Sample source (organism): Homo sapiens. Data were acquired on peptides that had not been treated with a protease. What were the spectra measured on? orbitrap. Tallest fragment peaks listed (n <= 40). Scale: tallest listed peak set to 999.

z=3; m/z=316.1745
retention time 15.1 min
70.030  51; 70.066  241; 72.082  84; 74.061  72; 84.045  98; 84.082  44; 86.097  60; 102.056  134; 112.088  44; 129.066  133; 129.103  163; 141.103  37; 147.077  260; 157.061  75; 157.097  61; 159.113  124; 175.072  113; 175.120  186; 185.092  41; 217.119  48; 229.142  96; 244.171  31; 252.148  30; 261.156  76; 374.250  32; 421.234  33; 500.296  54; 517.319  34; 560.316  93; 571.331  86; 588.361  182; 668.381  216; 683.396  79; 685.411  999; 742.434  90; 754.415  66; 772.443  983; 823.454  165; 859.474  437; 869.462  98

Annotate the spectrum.
y1 +R at 175.120, y4 +SVR at 517.319, y5 +A at 588.361, y6 +P at 685.411, y6+++ at 229.142, y7 +S at 772.443, y8 +S at 859.474, b2 +SS at 175.072, y4-NH3 at 500.296, y5-NH3 at 571.331, y6-NH3 at 668.381, y8-H2O++ at 421.234, b2-H2O at 157.061, a2 at 147.077, SP-CO internal at 157.097, SP internal at 185.092, imm P at 70.066, imm V at 72.082, imm R-NH3 at 112.088

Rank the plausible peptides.
1. SSSPASVRR [0.99]